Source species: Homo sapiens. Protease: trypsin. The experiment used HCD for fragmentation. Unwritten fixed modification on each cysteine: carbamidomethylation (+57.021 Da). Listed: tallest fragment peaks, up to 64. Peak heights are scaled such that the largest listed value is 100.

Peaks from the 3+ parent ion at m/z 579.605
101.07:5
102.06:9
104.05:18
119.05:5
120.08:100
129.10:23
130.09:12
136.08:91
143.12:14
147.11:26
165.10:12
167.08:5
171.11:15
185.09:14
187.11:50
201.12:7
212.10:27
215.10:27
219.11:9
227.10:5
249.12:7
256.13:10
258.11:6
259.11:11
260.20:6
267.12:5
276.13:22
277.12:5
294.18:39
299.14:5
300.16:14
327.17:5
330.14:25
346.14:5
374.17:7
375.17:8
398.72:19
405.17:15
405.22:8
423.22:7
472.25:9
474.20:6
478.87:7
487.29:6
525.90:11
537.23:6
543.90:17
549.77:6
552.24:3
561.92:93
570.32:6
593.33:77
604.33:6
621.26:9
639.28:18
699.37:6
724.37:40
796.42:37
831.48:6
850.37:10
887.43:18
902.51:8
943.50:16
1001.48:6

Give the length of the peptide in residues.
The peptide is 14 residues long.

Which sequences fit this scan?
FQEFSPNYMGLEFK
Probability: 99%

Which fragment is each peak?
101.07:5 imm Q
102.06:9 imm E
104.05:18 imm M
119.05:5 ?
120.08:100 imm F
129.10:23 y(1)-H2O
130.09:12 y(1)-NH3
136.08:91 imm Y
143.12:14 internal-GL-CO
147.11:26 y(1)
165.10:12 ?
167.08:5 internal-SP-H2O
171.11:15 internal-GL
185.09:14 internal-SP
187.11:50 ?
201.12:7 ?
212.10:27 internal-PN
215.10:27 ?
219.11:9 ?
227.10:5 ?
249.12:7 internal-EF-CO
256.13:10 ?
258.11:6 internal-QE
259.11:11 b(2)-NH3
260.20:6 ?
267.12:5 ?
276.13:22 b(2)
277.12:5 internal-EF
294.18:39 y(2)
299.14:5 internal-SPN
300.16:14 internal-GLE
327.17:5 ?
330.14:25 ?
346.14:5 ?
374.17:7 ?
375.17:8 internal-PNY
398.72:19 ?
405.17:15 ?
405.22:8 y(3)-H2O
423.22:7 y(3)
472.25:9 ?
474.20:6 ?
478.87:7 ?
487.29:6 ?
525.90:11 ?
537.23:6 ?
543.90:17 ?
549.77:6 y(9)++
552.24:3 b(4)
561.92:93 ?
570.32:6 ?
593.33:77 y(5)
604.33:6 ?
621.26:9 b(5)-H2O
639.28:18 b(5)
699.37:6 ?
724.37:40 y(6)
796.42:37 ?
831.48:6 ?
850.37:10 b(7)
887.43:18 y(7)
902.51:8 ?
943.50:16 ?
1001.48:6 y(8)